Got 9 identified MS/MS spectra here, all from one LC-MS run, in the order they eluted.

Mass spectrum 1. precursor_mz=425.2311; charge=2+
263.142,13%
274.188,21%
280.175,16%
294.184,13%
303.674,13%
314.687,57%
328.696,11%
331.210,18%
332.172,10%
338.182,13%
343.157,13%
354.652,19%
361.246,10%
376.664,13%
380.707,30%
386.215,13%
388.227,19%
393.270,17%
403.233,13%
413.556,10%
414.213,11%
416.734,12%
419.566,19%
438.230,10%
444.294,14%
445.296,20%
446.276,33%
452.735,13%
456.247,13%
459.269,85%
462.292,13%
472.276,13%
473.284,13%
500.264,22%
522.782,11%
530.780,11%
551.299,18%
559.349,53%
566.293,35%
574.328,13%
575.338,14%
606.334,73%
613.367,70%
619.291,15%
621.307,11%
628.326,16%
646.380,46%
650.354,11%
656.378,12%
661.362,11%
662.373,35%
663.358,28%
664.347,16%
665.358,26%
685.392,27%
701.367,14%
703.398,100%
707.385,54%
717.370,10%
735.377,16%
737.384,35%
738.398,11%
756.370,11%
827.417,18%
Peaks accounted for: y2 +VR (274.188), y3 +N (388.227), y4 +A (459.269), y5 +F (606.334), y5++ (303.674), y6 +T (707.385), y7-H2O++ (380.707)
Rank 1: AATFANVR
Assignment confidence: secure
Other candidates: none found
Bond coverage: 5 of 7
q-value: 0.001

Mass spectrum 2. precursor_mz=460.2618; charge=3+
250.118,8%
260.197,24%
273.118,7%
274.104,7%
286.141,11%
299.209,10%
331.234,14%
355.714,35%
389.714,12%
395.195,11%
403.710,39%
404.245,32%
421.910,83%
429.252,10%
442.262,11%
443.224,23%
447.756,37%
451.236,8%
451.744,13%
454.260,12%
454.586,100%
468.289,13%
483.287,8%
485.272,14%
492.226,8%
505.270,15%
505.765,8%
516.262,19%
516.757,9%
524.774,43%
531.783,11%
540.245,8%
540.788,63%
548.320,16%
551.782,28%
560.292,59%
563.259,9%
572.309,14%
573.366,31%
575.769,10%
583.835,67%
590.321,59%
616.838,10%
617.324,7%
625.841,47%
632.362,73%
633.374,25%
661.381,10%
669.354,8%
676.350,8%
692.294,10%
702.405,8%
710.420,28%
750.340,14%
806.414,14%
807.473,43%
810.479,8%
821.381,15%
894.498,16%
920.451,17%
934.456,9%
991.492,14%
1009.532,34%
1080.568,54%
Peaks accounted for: y2 +LK (260.197), y3 +A (331.234), y5 +LE (573.366), y6 +H (710.420), y6++ (355.714), y7 +P (807.473), y7++ (404.245), y8 +S (894.498), y8++ (447.756), y9 +D (1009.532), y9++ (505.270), y10 +A (1080.568), y10++ (540.788), y11++ +V (590.321), y12++ +A (625.841), b3 +KAV (299.209), b5 +AD (485.272), b6 +S (572.309), b7 +P (669.354), b8 +H (806.414), b8++ (403.710), b10++ +LE (524.774), b11++ +A (560.292), b12++ +L (616.838), y4-H2O (442.262), y10-H2O++ (531.783), y12-NH3++ (617.324), b8-NH3++ (395.195), b9-NH3++ (451.744), b10-NH3++ (516.262), b11-NH3++ (551.782), p-H2O+++ (454.260), p-NH3+++ (454.586), int ADS (274.104), int VAD (286.141)
Rank 1: KAVADSPHLEALK
Assignment confidence: secure
Other candidates: none found
Bond coverage: 11 of 12
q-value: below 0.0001

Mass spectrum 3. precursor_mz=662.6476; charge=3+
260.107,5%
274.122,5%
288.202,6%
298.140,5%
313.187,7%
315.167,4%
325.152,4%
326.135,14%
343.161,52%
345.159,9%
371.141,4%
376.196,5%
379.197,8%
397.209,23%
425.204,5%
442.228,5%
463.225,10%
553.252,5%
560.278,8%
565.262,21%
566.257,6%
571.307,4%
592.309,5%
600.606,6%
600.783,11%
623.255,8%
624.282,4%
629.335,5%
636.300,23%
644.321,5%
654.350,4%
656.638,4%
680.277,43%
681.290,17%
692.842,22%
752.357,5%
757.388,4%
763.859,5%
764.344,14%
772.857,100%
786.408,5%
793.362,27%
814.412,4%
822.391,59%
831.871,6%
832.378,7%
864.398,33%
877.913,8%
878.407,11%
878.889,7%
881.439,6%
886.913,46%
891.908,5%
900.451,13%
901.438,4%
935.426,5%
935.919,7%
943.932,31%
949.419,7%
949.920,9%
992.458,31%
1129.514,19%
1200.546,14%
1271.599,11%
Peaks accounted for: y4 (376.196), y5 +S (463.225), y6 +C[Carbamidomethyl] (623.255), y7 +G (680.277), y8 +L (793.362), y9 +A (864.398), y10 +Q (992.458), y11 +H (1129.514), y11++ (565.262), y12 +A (1200.546), y12++ (600.783), y13 +A (1271.599), y13++ (636.300), y14++ +L (692.842), y15++ +C[Carbamidomethyl] (772.857), y16++ +V (822.391), y17++ +E (886.913), y18++ +N (943.932), b3 +VNE (343.161), b4 +V (442.228), y15-H2O++ (763.859), y15-NH3++ (764.344), y17-H2O++ (877.913), y17-NH3++ (878.407), y18-NH3++ (935.426), b3-H2O (325.152), b3-NH3 (326.135), b4-NH3 (425.204), a3 (315.167), p-H2O+++ (656.638), int VC[Carbamidomethyl] (260.107), int C[Carbamidomethyl]L (274.122), int QAL (313.187), int C[Carbamidomethyl]LA (345.159), y18-NH3++ isotope (935.919)
Rank 1: VNEVC[Carbamidomethyl]LAAHQALGC[Carbamidomethyl]SGGSR
Assignment confidence: secure
Other candidates: none found
Bond coverage: 15 of 18
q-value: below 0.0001

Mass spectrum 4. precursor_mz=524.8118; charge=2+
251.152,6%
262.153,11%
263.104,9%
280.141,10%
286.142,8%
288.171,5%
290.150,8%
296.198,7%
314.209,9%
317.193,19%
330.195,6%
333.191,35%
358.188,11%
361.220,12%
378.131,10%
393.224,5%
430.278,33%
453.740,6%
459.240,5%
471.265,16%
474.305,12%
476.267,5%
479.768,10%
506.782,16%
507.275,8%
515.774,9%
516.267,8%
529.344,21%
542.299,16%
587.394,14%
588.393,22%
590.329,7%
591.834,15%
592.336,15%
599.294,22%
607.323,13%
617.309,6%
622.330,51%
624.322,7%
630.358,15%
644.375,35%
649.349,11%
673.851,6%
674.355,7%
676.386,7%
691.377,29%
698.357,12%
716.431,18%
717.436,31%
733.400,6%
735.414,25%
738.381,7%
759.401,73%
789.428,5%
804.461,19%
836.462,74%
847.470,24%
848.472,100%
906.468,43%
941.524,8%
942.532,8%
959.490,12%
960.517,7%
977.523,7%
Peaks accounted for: y5 (622.330), y6 +L (735.414), y7 +T (836.462), b3 +LVT (314.209), b3-H2O (296.198)
Rank 1: LVTLGVQYR
Assignment confidence: probable
Other candidates: none found
Bond coverage: 3 of 8
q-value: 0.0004
Probable second peptide in the scan: AQMELLVSR, charge 2, m/z 523.79; its peaks: y2 (262.153), y3 (361.220), y4 (474.305), y6 (716.431), y7 (847.470)

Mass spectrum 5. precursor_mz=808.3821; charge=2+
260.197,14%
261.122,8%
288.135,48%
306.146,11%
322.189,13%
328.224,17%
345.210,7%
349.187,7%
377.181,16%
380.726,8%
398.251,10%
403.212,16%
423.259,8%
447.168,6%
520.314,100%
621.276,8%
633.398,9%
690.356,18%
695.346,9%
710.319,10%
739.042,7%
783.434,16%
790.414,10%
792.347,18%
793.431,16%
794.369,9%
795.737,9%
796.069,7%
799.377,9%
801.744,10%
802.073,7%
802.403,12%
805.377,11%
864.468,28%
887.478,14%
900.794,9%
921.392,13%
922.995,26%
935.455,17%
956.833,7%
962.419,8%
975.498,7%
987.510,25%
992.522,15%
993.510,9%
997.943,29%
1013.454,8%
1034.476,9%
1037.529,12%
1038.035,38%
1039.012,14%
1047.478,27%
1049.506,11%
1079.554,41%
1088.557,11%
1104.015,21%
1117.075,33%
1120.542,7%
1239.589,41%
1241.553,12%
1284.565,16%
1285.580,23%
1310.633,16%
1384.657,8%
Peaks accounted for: y2 +LK (260.197), y3 +Y (423.259), y4 +P (520.314), y5 +I (633.398), y6 +C[Carbamidomethyl] (793.431), y7 +A (864.468), y8 +Q (992.522), y9 +S (1079.554), y10 +C[Carbamidomethyl] (1239.589), y11 +A (1310.633), b3 +GTF (306.146), b4 +A (377.181), y8-NH3 (975.498), b3-H2O (288.135), a4 (349.187), p-H2O++ (799.377), int AC[Carbamidomethyl]SQ (447.168)
Rank 1: GTFAC[Carbamidomethyl]SQAC[Carbamidomethyl]IPYLK
Assignment confidence: secure
Other candidates: none found
Bond coverage: 10 of 13
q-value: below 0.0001

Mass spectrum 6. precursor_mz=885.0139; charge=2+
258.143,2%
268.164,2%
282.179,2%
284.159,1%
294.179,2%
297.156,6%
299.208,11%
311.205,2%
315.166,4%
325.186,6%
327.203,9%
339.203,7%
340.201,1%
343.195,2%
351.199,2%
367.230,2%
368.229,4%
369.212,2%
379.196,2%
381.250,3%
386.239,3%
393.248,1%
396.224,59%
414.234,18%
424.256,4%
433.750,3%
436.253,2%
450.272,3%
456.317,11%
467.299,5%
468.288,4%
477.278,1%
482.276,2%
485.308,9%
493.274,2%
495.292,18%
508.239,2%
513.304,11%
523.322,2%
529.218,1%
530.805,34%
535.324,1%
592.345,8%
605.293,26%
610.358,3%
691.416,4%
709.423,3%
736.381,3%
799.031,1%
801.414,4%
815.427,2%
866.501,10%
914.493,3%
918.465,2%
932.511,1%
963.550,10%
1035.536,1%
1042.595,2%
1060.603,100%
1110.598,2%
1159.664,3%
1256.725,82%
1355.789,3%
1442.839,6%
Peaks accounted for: y4 (456.317), y8 (866.501), y9 +P (963.550), y9++ (482.276), y10 +P (1060.603), y10++ (530.805), y11 +V (1159.664), y12 +P (1256.725), y13 +V (1355.789), b4 (327.203), b5 +S (414.234), b6 +V (513.304), b7 +P (610.358), b8 +V (709.423), y10-H2O (1042.595), b5-H2O (396.224), b6-H2O (495.292), b7-H2O (592.345), b8-H2O (691.416), a4 (299.208), a5 (386.239), a6 (485.308), int SVP (284.159), int PVP (294.179), int VGVS (343.195), int VPVP (393.248), int PPPTD (508.239), int PPPPTD (605.293)
Rank 1: AVGVSVPVPPPPTDPIVK
Assignment confidence: probable
Other candidates: none found
Bond coverage: 8 of 17
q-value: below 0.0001

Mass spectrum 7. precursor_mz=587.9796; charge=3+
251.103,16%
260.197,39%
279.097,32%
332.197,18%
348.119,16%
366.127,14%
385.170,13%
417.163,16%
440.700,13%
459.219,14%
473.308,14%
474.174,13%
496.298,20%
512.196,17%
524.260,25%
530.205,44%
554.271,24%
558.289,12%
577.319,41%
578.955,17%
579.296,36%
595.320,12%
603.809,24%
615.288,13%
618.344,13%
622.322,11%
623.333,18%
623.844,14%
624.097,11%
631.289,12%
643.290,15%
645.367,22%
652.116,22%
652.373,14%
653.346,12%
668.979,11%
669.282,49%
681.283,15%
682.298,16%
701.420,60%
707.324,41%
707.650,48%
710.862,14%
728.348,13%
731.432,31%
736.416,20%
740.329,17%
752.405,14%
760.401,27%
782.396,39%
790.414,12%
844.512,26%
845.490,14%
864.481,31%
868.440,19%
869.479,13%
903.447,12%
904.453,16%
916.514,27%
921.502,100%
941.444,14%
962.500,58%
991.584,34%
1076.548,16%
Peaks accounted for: y4 (473.308), y6 +DL (701.420), y7 +Y (864.481), y8 +G (921.502), y15++ (782.396), b8 (728.348)
Rank 1: VVPAGC[Carbamidomethyl]SGLGYDLNLVK
Assignment confidence: probable
Other candidates: none found
Bond coverage: 6 of 16
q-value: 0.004

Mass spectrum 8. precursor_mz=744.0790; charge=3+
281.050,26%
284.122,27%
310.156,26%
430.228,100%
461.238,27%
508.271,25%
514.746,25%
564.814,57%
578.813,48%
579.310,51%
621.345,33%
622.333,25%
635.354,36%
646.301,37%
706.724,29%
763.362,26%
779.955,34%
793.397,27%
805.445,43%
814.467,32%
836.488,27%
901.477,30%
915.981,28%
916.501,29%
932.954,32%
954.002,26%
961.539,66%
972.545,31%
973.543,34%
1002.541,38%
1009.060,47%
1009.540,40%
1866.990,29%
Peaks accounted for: y4 (430.228), y8 (814.467), y9 +F (961.539), y15++ (805.445), y19++ (1002.541), b6 (621.345), b11++ (578.813), b12++ +L (635.354), b11++ isotope (579.310)
Rank 1: LLEGAHPLTSHLFASLLPEGK
Assignment confidence: probable
Other candidates: none found
Bond coverage: 6 of 20
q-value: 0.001

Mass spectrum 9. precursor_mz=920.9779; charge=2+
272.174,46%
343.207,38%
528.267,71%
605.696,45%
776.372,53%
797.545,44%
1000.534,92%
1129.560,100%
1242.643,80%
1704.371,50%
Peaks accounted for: y2 +PR (272.174), y3 +A (343.207), y10 (1000.534), y11 +E (1129.560), y12 +L (1242.643), b5 (528.267)
Rank 1: DVELAALEGMVEAGLAPR
Assignment confidence: probable
Other candidates: none found
Bond coverage: 6 of 17
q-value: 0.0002

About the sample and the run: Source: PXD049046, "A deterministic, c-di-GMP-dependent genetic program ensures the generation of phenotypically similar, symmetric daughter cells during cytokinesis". Biological source: Myxococcus xanthus. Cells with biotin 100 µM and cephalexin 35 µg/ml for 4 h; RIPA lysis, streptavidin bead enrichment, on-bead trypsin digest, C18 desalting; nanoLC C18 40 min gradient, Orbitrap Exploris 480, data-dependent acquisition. Sample conditions: material: cells; treatment: biotin 100 µM and cephalexin 35 µg/ml; time: 4 h; medium: 1% CTT liquid medium; extract: streptavidin enrichment of biotinylated proteins, on-bead tryptic digest. Digested with trypsin. MS/MS on Orbitrap Exploris 480, fragmentation by HCD.